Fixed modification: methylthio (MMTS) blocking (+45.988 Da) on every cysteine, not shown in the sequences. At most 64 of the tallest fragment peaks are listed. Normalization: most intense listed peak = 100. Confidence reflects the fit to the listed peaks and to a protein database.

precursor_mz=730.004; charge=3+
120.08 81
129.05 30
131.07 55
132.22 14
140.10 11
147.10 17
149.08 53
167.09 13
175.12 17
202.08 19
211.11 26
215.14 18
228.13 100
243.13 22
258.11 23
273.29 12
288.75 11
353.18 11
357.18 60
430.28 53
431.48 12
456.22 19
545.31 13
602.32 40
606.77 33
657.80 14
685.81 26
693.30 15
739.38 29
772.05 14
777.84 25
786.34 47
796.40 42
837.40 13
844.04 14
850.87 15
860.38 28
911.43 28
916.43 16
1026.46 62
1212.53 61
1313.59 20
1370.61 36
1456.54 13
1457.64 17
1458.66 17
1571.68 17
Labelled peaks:
imm(F)	120.08
y1	175.12
int. NS	202.08
b2-NH3	211.11
int. EL-CO	215.14
b2	228.13
int. EL	243.13
int. QE	258.11
b3	357.18
y4	430.28
y9^2+	456.22
y5	545.31
y6	602.32
y11^2+	606.77
y13^2+	685.81
y7	739.38
y15^2+	786.34
y8	796.40
y16-H2O^2+	850.87
y9	911.43
y17^2+	916.43
y10	1026.46
y11	1212.53
y12	1313.59
y13	1370.61
y14	1457.64
y15	1571.68
Candidate: VQELFNSGTWDDGHGDAALR (99%)
Modifications: none
Intensity explained: 71%
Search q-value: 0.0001

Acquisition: The origin of the sample is Marchantia polymorpha. For digestion, trypsin was used. Spectra were acquired by HCD fragmentation; the instrument was Orbitrap Exploris 480.